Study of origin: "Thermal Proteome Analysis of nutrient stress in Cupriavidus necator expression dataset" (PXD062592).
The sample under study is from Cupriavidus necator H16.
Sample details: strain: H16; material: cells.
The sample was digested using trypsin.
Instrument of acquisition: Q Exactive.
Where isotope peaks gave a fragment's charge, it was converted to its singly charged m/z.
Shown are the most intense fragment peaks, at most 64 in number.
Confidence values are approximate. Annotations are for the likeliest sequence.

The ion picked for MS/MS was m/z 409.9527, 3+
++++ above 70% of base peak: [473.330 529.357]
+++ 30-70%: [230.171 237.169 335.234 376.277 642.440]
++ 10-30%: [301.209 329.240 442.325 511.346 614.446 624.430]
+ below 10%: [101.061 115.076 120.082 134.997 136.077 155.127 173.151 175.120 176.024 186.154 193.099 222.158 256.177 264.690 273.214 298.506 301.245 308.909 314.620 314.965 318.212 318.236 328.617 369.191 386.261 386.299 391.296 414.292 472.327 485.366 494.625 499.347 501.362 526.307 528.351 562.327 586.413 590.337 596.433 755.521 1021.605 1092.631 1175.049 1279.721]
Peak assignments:
376.277  y1 +K(tmt)
473.330  y2 +P
237.169  y2++
586.413  y3 +L
329.240  b1 +(tmt)-V
442.325  b2 +L
529.357  b3 +S
642.440  b4 +L
755.521  b5 +L
511.346  b3-H2O
624.430  b4-H2O
301.245  a1
501.362  a3
614.446  a4
230.171  whole tag
ID: (tmt)-VLSLLPK(tmt), probability 98%
PTMs: a TMT 6/10/11-plex tag on the N-terminus and a TMT 6/10/11-plex tag on K7; Chemical formula: C53[13C]8H108N10[15N]2O13; Calculated monoisotopic mass: 1226.8368 Da; Protein's organism: Cupriavidus necator; Observed mass: 1226.836 Da; Order not shown by the fragments: none